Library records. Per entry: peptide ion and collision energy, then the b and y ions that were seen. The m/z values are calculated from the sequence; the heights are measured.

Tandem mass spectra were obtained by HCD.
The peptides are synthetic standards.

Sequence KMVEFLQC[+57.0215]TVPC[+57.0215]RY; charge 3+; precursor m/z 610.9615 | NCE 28
182.081 5 y1
298.136 21 y4^2
338.182 1 y2
347.671 1 y5^2
359.211 3 b3
374.707 4 b6^2
438.736 7 b7^2
478.210 1 y7^2
488.254 4 b4
498.213 2 y3
518.751 3 b8^2
569.275 2 b9^2
595.266 100 y4
635.322 13 b5
694.334 11 y5
748.406 14 b6
795.382 10 y6
876.465 8 b7
955.412 10 y7
1036.495 2 b8
1137.543 5 b9
1236.612 2 b10

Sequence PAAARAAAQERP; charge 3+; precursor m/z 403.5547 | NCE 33
169.097 9 b2
234.140 4 b5^2
240.134 3 b3
269.658 4 b6^2
449.746 2 y8^2
467.272 7 b5
485.265 6 y9^2
520.783 36 y10^2
538.310 7 b6
547.297 2 b11^2
556.302 100 y11^2
600.310 6 y5
609.347 3 b7
671.347 7 y6
742.384 6 y7

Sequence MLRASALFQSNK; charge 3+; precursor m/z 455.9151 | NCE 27
147.113 6 y1
201.120 1 b3^2
238.627 2 y4^2
245.132 2 b2
261.156 9 y2
280.155 2 b5^2
312.161 19 y5^2
315.673 4 b6^2
348.188 33 y3
368.703 4 y6^2
372.215 2 b7^2
401.233 3 b3
445.749 2 b8^2
472.270 2 b4
476.246 38 y4
559.302 8 b5
561.307 9 y10^2
617.849 24 y11^2
623.315 81 y5
630.339 100 b6
736.399 8 y6
743.423 64 b7
807.436 2 y7
890.492 7 b8

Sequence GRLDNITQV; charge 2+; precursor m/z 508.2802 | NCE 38
118.086 10 y1
214.130 4 b2
246.145 5 y2
278.646 1 b5^2
327.214 2 b3
347.193 1 y3
385.711 4 b7^2
442.241 35 b4
556.284 100 b5
669.368 21 b6
770.416 8 b7
898.474 4 b8

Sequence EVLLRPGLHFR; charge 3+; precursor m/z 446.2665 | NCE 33
175.119 14 y1
229.118 3 b2
230.127 8 y3^2
322.187 10 y2
363.706 7 y6^2
441.756 17 y7^2
459.246 10 y3
498.299 59 y8^2
554.841 100 y9^2
572.330 2 y4
604.375 8 y10^2
629.352 4 y5
726.405 26 y6

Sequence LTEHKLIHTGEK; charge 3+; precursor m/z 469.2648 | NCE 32
147.113 83 y1
167.092 7 y3^2
215.139 31 b2
286.145 31 y5^2
333.177 36 y3
342.687 8 y6^2
399.229 9 y7^2
434.225 79 y4
463.277 38 y8^2
481.241 9 b4
486.785 18 b8^2
531.806 96 y9^2
537.309 13 b9^2
571.283 62 y5
596.328 19 y10^2
609.336 30 b5
630.341 24 b11^2
646.852 100 y11^2
684.367 35 y6
722.420 32 b6
797.452 74 y7
925.547 36 y8
1062.605 7 y9

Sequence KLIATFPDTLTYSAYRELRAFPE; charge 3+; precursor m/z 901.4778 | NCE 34
148.060 4 y1
242.186 19 b2
245.113 26 y2
355.270 23 b3
392.182 3 y3
426.307 16 b4
527.355 6 b5
619.320 3 y5
626.328 1 y10^2
669.844 1 y11^2
674.424 10 b6
732.404 12 y6
751.375 3 y12^2
801.899 3 y13^2
858.441 4 y14^2
861.446 3 y7
908.965 57 y15^2
966.479 7 y16^2
1015.005 100 y17^2
1088.539 37 y18^2
1139.063 46 y19^2
1174.582 62 y20^2
1231.124 49 y21^2
1287.666 16 y22^2

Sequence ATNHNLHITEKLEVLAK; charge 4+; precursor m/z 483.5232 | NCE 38
147.113 83 y1
173.092 24 b2
218.150 100 y2
331.234 49 y3
394.694 34 b7^2
400.766 3 y7^2
424.194 5 b4
430.302 41 y4
451.236 17 b8^2
458.249 3 b12^3
501.759 9 b9^2
515.811 4 y9^2
538.237 33 b5
559.345 39 y5
566.281 11 b10^2
630.328 3 b11^2
651.321 36 b6
672.429 28 y6
686.870 3 b12^2
751.392 4 b13^2
788.380 26 b7
800.524 16 y7
901.464 4 b8
929.567 8 y8
1030.614 12 y9